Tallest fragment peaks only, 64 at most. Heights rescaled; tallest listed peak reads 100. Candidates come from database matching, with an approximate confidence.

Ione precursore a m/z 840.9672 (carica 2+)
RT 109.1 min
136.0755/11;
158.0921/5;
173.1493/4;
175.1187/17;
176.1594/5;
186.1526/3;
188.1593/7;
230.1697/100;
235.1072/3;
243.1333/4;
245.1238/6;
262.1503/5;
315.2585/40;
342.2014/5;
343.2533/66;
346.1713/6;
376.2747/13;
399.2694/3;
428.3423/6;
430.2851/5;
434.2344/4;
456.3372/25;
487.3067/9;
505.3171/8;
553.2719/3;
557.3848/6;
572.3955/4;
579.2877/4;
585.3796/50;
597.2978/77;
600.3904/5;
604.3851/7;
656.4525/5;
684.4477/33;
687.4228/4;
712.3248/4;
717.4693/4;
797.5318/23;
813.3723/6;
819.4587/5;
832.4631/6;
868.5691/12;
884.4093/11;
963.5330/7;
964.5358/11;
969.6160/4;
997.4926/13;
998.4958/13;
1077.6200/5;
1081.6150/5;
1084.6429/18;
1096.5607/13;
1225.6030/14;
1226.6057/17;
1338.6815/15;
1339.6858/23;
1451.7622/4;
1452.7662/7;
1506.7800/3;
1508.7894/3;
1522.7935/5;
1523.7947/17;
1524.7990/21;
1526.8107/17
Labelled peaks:
mz,ion
136.08,immonium Y
158.09,y1-NH3+
175.12,y1+
230.17,intact tag
235.11,int YA
243.13,int IE
245.12,y2-NH3+
262.15,y2+
315.26,a1+
342.20,int IEV
343.25,b1+
346.17,y3-NH3+
428.34,a2+
434.23,y4+
456.34,b2+
557.38,a3+
579.29,y5-H2O+
585.38,b3+
597.30,y5+
656.45,a4+
684.45,b4+
712.32,y6+
797.53,b5+
813.37,y7+
832.46,precursor-NH3++
868.57,b6+
884.41,y8+
969.62,b7+
997.49,y9+
998.50,y9+ 13C
1084.64,b8+
1096.56,y10+
1225.60,y11+
1226.61,y11+ 13C
1338.68,y12+
1339.69,y12+ 13C
Hits:
  (tmt)-LIEVLATDYATSR, 0.99
Modifications: a TMT 6/10/11-plex tag on the N-terminus | Elemental formula: C72[13C]4H126N17[15N]O24 | Error: -5.9 ppm | Measured neutral mass: 1679.920 Da | Residues whose order the peaks leave open: A10-T11

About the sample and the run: The specimen is from Drosophila melanogaster. Sample conditions: run type: fraction series; strain: w1118; material: thorax (skeletal muscle), male; mixed conditions: age 1 week and 8 weeks; fraction: 2. Proteolysis was carried out with trypsin. MS2 spectra: HCD, acquired on Orbitrap Fusion.